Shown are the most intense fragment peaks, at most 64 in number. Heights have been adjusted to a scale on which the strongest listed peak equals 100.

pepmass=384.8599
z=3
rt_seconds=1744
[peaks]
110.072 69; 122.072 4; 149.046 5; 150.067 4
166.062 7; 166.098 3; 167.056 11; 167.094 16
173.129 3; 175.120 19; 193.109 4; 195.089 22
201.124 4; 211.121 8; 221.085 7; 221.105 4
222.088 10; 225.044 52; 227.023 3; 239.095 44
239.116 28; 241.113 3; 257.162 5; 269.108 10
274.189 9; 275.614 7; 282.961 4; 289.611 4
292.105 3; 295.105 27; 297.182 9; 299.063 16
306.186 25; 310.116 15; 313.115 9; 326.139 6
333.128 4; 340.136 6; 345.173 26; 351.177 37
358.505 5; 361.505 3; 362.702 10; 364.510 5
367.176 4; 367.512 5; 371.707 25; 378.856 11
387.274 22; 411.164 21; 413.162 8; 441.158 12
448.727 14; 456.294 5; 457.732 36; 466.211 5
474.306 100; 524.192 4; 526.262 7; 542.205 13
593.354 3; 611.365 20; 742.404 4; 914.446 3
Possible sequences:
#1 THGDMHSLVR | 99%
Mods: none
Monoisotopic mass: 1151.5506 Da
Mass error: +6.3 ppm
Matched intensity: 67%
Protein match: Tribbles homolog 3 (TRIB3, Q96RU7)
Residues: 140-149
Observed mass: 1151.558 Da
Identified fragments:
mz,ion
110.072,imm(H)
167.094,int. HG-CO
173.129,int. SL-CO
175.120,y1
195.089,int. HG
201.124,int. SL
211.121,a2
221.105,b2-H2O
239.116,b2
241.113,int. MH-CO
257.162,y2-NH3
269.108,int. MH
274.189,y2
297.182,y5-H2O++
306.186,y5++
310.116,int. HGD
340.136,b6++
351.177,y9+++
362.702,y6-H2O++
371.707,y6++
378.856,precursor-H2O+++
387.274,y3
411.164,b4
441.158,int. HGDM
448.727,y8-H2O++
456.294,y4-H2O
457.732,y8++
474.306,y4
524.192,b5-H2O
526.262,y9++
542.205,b5
593.354,y5-H2O
611.365,y5
742.404,y6

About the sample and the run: Species: Homo sapiens. The protein sample was treated with trypsin for digestion. Peptides were fragmented with HCD.